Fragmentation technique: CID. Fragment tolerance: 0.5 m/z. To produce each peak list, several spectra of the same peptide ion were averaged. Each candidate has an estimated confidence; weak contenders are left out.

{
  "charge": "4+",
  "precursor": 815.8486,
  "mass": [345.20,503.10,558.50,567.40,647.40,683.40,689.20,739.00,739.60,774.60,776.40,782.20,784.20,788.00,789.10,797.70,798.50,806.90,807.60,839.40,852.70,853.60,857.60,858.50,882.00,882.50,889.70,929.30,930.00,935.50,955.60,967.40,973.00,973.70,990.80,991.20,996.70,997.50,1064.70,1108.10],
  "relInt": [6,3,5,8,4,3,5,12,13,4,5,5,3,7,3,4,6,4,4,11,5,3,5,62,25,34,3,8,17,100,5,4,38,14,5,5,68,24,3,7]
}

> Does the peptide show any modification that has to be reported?
Yes, list carbamidomethylation on C2, carbamidomethylation on C5 and carbamidomethylation on C15.

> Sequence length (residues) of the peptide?
It has 31 residues.

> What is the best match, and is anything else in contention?
LC[+57.0215]ALC[+57.0215]AGGNEPAHMC[+57.0215]AANNDEGYHGSSGALR
Confidence: 0.99
Runners-up: none found

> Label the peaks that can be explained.
- 647.40: y7
- 567.40: y11(2+)
- 774.60: y15(2+)
- 955.60: y18(2+)
- 1108.10: y21(2+)
- 839.40: y24(3+)
- 858.50: y25(3+)
- 882.00: y26(3+)
- 935.50: y27(3+)
- 973.00: y28(3+)
- 996.70: y29(3+)
- 345.20: b3
- 689.20: b6
- 857.60: b16(2+)
- 1064.70: b20(2+)
- 739.00: y14(2+) or y21(3+)
- 929.30: y27-H2O(3+) or y9-H2O